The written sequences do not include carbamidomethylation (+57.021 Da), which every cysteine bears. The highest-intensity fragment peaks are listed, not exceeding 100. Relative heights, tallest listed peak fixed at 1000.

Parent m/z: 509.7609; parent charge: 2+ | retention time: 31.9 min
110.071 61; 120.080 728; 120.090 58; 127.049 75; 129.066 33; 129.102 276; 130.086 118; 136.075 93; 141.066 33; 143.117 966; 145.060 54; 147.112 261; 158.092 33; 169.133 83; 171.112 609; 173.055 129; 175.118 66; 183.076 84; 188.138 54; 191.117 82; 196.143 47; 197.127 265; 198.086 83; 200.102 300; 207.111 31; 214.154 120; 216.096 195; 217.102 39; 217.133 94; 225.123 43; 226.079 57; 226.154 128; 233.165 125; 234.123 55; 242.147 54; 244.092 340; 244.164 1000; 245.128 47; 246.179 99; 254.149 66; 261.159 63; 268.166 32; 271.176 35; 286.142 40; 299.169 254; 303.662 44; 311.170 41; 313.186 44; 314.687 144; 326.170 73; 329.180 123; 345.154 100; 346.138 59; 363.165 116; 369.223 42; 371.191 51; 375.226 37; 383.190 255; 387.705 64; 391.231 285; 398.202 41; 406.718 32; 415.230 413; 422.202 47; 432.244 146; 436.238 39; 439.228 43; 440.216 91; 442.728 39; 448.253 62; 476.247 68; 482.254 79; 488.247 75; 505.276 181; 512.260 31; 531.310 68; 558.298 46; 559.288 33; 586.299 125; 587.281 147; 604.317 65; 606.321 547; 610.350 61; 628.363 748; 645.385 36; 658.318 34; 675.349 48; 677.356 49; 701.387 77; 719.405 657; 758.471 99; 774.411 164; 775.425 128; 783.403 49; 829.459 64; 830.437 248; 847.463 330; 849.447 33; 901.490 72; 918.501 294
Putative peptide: GDAFPVGEVK, 0.99
Formula: C46H71N11O15
Intensity explained: 31%
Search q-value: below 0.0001
Protein match: DNA topoisomerase 3-beta-1 (TOP3B, O95985)
Location: 473-482
Taxon: Homo sapiens
Neutral mass: 1017.507 Da
Order taken from the database: G1-D2
Matched peaks: 120.080 immonium F; 129.102 y1-H2O; 130.086 y1-NH3; 145.060 a2; 147.112 y1; 173.055 b2; 216.096 a3; 217.102 a3 13C; 226.079 b3-H2O; 244.092 b3; 246.179 y2; 254.149 int. PVG; 314.687 y6^2; 375.226 y3; 383.190 int. PVGE; 415.230 y8-NH3^2; 432.244 y4; 531.310 y5; 559.288 a6; 587.281 b6; 610.350 y6-H2O; 628.363 y6; 775.425 y7
Another precursor seems to contribute: VAQLTNFPK [z=2] - 171.112 b2; 244.164 y2; 299.169 b3; 391.231 y3; 505.276 y4; 606.321 y5; 719.405 y6; 774.411 b7; 847.463 y7; 918.501 y8

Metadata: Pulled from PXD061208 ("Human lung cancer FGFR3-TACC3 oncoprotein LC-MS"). Source organism: Homo sapiens. enzyme=trypsin. Instrument: Orbitrap Exploris 480; fragmentation: HCD.